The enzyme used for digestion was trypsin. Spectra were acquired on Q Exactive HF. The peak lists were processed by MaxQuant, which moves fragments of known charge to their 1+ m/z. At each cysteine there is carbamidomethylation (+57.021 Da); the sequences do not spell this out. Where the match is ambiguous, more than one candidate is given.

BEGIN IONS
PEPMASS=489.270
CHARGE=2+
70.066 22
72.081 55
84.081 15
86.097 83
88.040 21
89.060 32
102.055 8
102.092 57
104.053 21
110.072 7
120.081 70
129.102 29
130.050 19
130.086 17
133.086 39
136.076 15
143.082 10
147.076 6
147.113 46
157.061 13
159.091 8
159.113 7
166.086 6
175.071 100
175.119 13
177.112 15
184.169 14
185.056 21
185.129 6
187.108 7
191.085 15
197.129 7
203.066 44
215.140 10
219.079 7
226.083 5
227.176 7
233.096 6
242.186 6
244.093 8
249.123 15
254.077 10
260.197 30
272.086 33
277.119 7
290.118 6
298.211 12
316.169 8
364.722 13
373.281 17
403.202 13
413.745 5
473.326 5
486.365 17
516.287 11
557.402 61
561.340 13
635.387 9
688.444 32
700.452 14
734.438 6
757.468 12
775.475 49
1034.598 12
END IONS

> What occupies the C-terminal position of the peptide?
K, that is, lysine.

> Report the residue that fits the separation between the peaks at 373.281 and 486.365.
The match is leucine or isoleucine (L/I): gap 113.084, residue mass 113.084.

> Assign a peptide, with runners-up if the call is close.
DSSMALLLK, probability 0.99

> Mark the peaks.
175.071 = a_2 | 86.097 = imm. L/I | 557.402 = y_5 | 775.475 = y_7 | 147.113 = y_1 | 203.066 = b_2 | 272.086 = b_3-H2O | 688.444 = y_6 | 260.197 = y_2 | 129.102 = y_1-H2O | 104.053 = imm. M | 88.040 = a_1 | 185.056 = b_2-H2O | 130.086 = y_1-NH3 | 373.281 = y_3 | 486.365 = y_4 | 191.085 = int. SM-CO | 84.081 = imm. K-NH3 | 403.202 = int. SMAL | 298.211 = int. ALL | 757.468 = y_7-H2O | 316.169 = int. MAL | 219.079 = int. SM | 227.176 = int. LL | 185.129 = int. AL | 290.118 = int. SMA | 242.186 = y_2-H2O